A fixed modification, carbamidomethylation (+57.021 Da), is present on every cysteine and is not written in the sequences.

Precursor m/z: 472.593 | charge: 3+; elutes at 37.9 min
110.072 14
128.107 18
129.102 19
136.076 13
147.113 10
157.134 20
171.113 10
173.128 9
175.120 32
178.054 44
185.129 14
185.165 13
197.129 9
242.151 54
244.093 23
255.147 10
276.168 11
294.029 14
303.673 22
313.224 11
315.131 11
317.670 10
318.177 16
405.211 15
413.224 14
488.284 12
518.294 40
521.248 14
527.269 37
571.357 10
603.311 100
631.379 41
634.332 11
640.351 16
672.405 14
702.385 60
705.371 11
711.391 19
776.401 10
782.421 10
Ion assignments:
242.151: a2
527.269: y4
175.120: y1
711.391: y6
128.107: a1
640.351: y5
110.072: imm H
521.248: b4
413.224: y3
705.371: b6
634.332: b5
782.421: y7
317.670: b5²⁺
776.401: b7
Candidates, best first:
1. [Acetyl]-INHNIAALNTHR - 60%
Precursor neutral mass: 1414.757 Da

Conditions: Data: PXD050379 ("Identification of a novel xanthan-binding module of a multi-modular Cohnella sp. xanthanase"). Species of origin: Cohnella sp. Sample conditions: strain: 56 VKM B-36720; genome: JAZDQE000000000; material: culture supernatant (secretome); extract: in-gel tryptic digest. Proteolysis was carried out with trypsin. Fragment spectra were generated by HCD and measured on Q Exactive HF.